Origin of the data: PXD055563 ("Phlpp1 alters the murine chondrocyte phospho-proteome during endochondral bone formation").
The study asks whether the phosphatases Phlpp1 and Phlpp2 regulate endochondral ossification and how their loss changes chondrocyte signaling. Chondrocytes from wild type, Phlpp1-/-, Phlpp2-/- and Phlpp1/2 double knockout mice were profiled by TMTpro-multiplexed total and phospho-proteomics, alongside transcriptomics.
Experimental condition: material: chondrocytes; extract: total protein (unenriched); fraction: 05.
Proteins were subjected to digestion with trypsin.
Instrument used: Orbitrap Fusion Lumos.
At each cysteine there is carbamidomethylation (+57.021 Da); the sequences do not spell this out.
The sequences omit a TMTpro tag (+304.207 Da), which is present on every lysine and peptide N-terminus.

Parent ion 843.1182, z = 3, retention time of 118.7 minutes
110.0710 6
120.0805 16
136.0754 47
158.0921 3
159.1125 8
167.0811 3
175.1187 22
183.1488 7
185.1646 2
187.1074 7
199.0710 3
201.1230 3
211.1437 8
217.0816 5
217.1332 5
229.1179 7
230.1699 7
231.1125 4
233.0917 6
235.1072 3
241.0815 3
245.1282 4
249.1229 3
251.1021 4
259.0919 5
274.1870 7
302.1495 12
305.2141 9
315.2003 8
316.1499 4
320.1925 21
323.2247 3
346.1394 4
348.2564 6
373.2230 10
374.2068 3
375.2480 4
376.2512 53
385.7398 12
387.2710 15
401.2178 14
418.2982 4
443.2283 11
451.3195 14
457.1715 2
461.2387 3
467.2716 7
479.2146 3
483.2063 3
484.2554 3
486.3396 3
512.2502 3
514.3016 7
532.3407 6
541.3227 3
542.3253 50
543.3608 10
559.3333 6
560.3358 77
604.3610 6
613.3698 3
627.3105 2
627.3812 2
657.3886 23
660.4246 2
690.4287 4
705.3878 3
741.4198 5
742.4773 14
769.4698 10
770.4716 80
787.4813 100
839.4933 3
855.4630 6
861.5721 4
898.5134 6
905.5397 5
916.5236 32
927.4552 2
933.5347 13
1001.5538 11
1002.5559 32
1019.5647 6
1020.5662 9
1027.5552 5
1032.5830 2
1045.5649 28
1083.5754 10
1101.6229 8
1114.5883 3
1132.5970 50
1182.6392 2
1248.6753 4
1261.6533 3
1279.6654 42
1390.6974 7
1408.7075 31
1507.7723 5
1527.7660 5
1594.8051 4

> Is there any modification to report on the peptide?
Nope.

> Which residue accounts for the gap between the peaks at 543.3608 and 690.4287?
The gap equals 147.0679 and corresponds to phenylalanine (F), which has a residue mass of 147.0684.

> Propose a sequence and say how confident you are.
APSPLYSVEFSEEPFGVIVR
How sure: 99%

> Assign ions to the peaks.
y1 +R = 175.1187, y2 +V = 274.1870, y3 +I = 387.2710, y4 +V = 486.3396, y5 +G = 543.3608, y6 +F = 690.4287, y7 +P = 787.4813, y8 +E = 916.5236, y9 +E = 1045.5649, y10 +S = 1132.5970, y11 +F = 1279.6654, y12 +E = 1408.7075, y13 +V = 1507.7723, y14 +S = 1594.8051, b1 +A = 376.2512, b3 +PS = 560.3358, b4 +P = 657.3886, b5 +L = 770.4716, b6 +Y = 933.5347, b7 +S = 1020.5662, b9 +VE = 1248.6753, y1-NH3 = 158.0921, y8-H2O = 898.5134, y9-H2O = 1027.5552, y10-H2O = 1114.5883, y11-H2O = 1261.6533, y12-H2O = 1390.6974, b3-H2O = 542.3253, b7-H2O = 1002.5559, b8-H2O = 1101.6229, a1 = 348.2564, a3 = 532.3407, a5 = 742.4773, a6 = 905.5397, internal-SV-CO = 159.1125, internal-PL-CO = 183.1488, internal-SV = 187.1074, internal-SE-H2O = 199.0710, internal-VE-CO = 201.1230, internal-PL = 211.1437, internal-SE = 217.0816, internal-PF-CO = 217.1332, internal-VE = 229.1179, internal-YS-H2O = 233.0917, internal-FS = 235.1072, internal-EE-H2O = 241.0815, internal-PF = 245.1282, internal-YS = 251.1021, internal-EE = 259.0919, internal-PFG = 302.1495, internal-SVE = 316.1499, internal-PLY = 374.2068, internal-PFGV = 401.2178, internal-SPLY = 461.2387, internal-YSVE = 479.2146, internal-PFGVI = 514.3016, internal-PFGVIV = 613.3698, immonium F = 120.0805, immonium Y = 136.0754, cleaved tag = 305.2141

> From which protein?
Lysosomal alpha-glucosidase (Gaa, P70699), residues 204 to 223.

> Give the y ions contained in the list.
y1, y2, y3, y4, y5, y6, y7, y8, y9, y10, y11, y12, y13 and y14.

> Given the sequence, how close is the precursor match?
Theory gives m/z 843.1183; the error is then -0.1 ppm.

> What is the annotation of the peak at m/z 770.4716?
m/z 770.4716 is labelled b5, which refers to the first 5 residues (APSPL), charge 1+.